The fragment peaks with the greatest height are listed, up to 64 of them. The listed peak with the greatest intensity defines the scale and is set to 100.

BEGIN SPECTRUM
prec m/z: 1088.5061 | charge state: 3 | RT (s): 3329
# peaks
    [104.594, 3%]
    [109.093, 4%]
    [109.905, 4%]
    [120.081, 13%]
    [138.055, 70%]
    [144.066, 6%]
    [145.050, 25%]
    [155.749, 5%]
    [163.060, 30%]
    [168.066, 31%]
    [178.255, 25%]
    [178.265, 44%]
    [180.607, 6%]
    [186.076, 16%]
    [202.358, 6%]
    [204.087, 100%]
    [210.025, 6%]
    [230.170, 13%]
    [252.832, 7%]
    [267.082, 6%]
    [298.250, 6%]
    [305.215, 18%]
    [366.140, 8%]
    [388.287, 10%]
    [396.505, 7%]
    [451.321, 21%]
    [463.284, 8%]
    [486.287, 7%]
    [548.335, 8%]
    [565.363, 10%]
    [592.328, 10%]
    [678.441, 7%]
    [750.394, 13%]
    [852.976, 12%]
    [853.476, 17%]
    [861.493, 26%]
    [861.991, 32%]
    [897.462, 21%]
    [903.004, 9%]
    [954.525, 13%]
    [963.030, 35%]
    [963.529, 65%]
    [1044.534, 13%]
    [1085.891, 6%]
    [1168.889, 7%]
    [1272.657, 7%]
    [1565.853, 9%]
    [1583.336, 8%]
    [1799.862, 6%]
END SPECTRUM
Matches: {"(tmtpro)-SAEGTFFIN(HexNAc2Hex7)K(tmtpro) picked at isotope +1": "probable, 90%"}
Mods: a TMTpro tag on the N-terminus, an N-glycan of composition HexNAc2Hex7 on N9 and a TMTpro tag on K10
Chemical formula: C125[13C]14H222N16[15N]4O67
Calculated monoisotopic mass: 3261.4930 Da
Protein: Beta-hexosaminidase subunit alpha (Hexa, P29416)
Residues the ladder does not order: S1-A2, G4-T5
Labelled peaks: 120.081 imm(F); 138.055 oxonium HexNAc fragment; 144.066 oxonium HexNAc fragment; 168.066 oxonium HexNAc-2H2O; 186.076 oxonium HexNAc-H2O; 204.087 oxonium HexNAc; 305.215 intact tag; 366.140 oxonium HexHexNAc; 451.321 y1+; 463.284 b2+; 548.335 y2-NH3+; 565.363 y2+; 592.328 b3+; 678.441 y3+; 750.394 b5+; 861.493 Y0++; 861.991 Y0++ 13C; 897.462 b6+; 963.030 Y1++; 963.529 Y1++ 13C; 1044.534 b7+

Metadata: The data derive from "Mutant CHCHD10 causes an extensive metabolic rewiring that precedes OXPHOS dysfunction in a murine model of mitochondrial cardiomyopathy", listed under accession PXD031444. The sample was sourced from Mus musculus. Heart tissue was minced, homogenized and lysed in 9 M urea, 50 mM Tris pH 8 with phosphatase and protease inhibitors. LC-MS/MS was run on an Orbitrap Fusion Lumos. The sample: material: heart. The peptides result from digestion with trypsin. Peptides were fragmented with HCD and the spectra were recorded on Orbitrap Fusion Lumos.